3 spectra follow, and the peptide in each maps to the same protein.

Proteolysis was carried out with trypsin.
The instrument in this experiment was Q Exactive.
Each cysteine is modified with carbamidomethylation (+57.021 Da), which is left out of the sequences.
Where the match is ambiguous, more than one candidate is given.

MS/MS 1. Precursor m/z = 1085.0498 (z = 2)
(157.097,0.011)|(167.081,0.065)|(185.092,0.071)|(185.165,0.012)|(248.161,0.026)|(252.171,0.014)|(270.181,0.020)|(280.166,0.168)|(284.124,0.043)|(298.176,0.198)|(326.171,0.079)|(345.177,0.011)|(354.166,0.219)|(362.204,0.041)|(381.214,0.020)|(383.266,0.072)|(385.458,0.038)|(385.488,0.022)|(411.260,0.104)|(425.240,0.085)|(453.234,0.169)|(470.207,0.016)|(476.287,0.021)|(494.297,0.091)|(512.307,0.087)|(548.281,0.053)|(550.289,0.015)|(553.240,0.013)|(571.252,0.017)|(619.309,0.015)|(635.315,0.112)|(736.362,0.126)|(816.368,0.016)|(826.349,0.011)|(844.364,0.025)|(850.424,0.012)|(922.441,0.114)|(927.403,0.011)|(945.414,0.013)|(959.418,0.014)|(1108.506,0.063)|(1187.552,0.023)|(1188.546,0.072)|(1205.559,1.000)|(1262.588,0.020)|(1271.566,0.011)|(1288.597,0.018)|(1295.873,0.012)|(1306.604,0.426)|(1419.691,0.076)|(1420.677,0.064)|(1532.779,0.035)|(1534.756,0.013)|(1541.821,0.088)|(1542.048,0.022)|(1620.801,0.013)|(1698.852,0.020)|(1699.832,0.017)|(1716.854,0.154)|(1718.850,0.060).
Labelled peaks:
248.161 → y2 +TK
362.204 → y3 +N
548.281 → y4 +W
635.315 → y5 +S
736.362 → y6 +T
922.441 → y7 +W
1108.506 → y9 +GE
1205.559 → y10 +P
1306.604 → y11 +T
1419.691 → y12 +L
1532.779 → y13 +L
1716.854 → y15 +PS
354.166 → b3 +[-17.0265]-QEI
453.234 → b4 +V
550.289 → b5 +P
345.177 → y3-NH3
1187.552 → y10-H2O
1288.597 → y11-H2O
1698.852 → y15-H2O
1699.832 → y15-NH3
850.424 → y15-NH3^2
619.309 → b6-H2O
326.171 → a3
425.240 → a4
157.097 → int. PS-CO
167.081 → int. PS-H2O
185.092 → int. PS
280.166 → int. PSL-H2O
284.124 → int. PGE
298.176 → int. PSL
411.260 → int. PSLL
470.207 → int. PGEW
512.307 → int. PSLLT
571.252 → int. PGEWT
Ranking:
  [-17.0265]-QEIVPSLLTPGEWTSWNTK, 99%

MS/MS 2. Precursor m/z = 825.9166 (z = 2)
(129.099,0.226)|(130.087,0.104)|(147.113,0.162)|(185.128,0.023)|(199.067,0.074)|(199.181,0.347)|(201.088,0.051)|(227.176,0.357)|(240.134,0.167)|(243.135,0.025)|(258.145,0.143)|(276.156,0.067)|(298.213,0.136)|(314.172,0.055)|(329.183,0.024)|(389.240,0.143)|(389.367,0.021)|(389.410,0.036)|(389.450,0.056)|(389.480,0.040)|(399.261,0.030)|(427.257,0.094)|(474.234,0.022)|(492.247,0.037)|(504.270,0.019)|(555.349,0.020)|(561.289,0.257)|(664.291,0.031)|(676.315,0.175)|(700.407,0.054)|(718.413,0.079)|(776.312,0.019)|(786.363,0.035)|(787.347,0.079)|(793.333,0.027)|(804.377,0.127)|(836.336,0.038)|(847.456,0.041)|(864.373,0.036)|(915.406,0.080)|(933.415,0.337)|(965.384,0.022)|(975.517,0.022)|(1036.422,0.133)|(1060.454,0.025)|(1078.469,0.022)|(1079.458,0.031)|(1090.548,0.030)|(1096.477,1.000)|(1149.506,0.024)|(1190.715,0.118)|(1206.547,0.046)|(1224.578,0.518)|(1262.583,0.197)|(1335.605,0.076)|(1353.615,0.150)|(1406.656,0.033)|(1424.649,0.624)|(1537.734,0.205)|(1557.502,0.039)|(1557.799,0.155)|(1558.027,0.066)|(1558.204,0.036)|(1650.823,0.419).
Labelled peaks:
147.113 → y1 +K
276.156 → y2 +E
389.240 → y3 +L
504.270 → y4 +D
561.289 → y5 +G
676.315 → y6 +D
804.377 → y7 +Q
933.415 → y8 +E
1096.477 → y9 +Y
1224.578 → y10 +K
1353.615 → y11 +E
1424.649 → y12 +A
1537.734 → y13 +L
227.176 → b2 +LL
298.213 → b3 +A
427.257 → b4 +E
555.349 → b5 +K
718.413 → b6 +Y
847.456 → b7 +E
975.517 → b8 +Q
1090.548 → b9 +D
1262.583 → b11 +GD
130.087 → y1-NH3
258.145 → y2-H2O
786.363 → y7-H2O
787.347 → y7-NH3
915.406 → y8-H2O
1078.469 → y9-H2O
1079.458 → y9-NH3
1335.605 → y11-H2O
1406.656 → y12-H2O
700.407 → b6-H2O
199.181 → a2
399.261 → a4
1650.823 → prec
185.128 → int. LA
201.088 → int. AE
243.135 → int. LE
314.172 → int. LAE
329.183 → int. AEK
492.247 → int. AEKY
Ranking:
  LLAEKYEQDGDLEK, 99%

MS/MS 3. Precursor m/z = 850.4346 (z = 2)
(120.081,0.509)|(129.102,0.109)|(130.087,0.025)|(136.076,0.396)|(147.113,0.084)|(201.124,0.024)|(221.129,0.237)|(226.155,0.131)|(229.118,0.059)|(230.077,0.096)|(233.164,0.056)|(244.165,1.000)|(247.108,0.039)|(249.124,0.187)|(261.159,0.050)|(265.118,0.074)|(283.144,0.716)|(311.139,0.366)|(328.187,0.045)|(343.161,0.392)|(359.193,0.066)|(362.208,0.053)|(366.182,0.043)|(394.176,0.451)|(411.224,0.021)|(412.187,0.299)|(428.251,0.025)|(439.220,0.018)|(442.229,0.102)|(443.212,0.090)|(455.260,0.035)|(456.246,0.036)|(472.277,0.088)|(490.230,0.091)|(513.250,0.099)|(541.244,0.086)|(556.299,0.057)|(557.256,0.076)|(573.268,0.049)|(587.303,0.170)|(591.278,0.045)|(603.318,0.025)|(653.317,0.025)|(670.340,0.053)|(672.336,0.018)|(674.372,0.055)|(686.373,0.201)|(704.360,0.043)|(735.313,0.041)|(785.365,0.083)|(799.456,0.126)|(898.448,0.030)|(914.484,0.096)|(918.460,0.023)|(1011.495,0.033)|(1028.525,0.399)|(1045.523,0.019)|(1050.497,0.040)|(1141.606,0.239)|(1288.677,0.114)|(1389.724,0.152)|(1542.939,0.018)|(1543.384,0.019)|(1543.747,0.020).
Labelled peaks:
147.113 → y1 +K
244.165 → y2 +P
359.193 → y3 +D
472.277 → y4 +L
587.303 → y5 +D
686.373 → y6 +V
799.456 → y7 +I
914.484 → y8 +D
1028.525 → y9 +N
1141.606 → y10 +I
1288.677 → y11 +F
1389.724 → y12 +T
311.139 → b2 +FY
412.187 → b3 +T
672.336 → b5 +FI
129.102 → y1-H2O
130.087 → y1-NH3
226.155 → y2-H2O
1011.495 → y9-NH3
394.176 → b3-H2O
541.244 → b4-H2O
283.144 → a2
201.124 → int. DI-CO
221.129 → int. TF-CO
229.118 → int. DI
230.077 → int. ND
233.164 → int. FI-CO
247.108 → int. YT-H2O
249.124 → int. TF
261.159 → int. FI
265.118 → int. YT
328.187 → int. DIV
343.161 → int. IND
362.208 → int. TFI
442.229 → int. NDIV
443.212 → int. DIVD
456.246 → int. INDI
490.230 → int. FIND
120.081 → imm. F
136.076 → imm. Y
Ranking:
  FYTFINDIVDLDPK, 99%

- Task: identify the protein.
  Transcription elongation factor GreA (greA, A0A0B7GV08, Treponema phagedenis).

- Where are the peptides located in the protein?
  LLAEKYEQDGDLEK (154-167), QEIVPSLLTPGEWTSWNTK (401-419), FYTFINDIVDLDPK (694-707).

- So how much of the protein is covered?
  Coverage by residue: 47 of 893 (5%).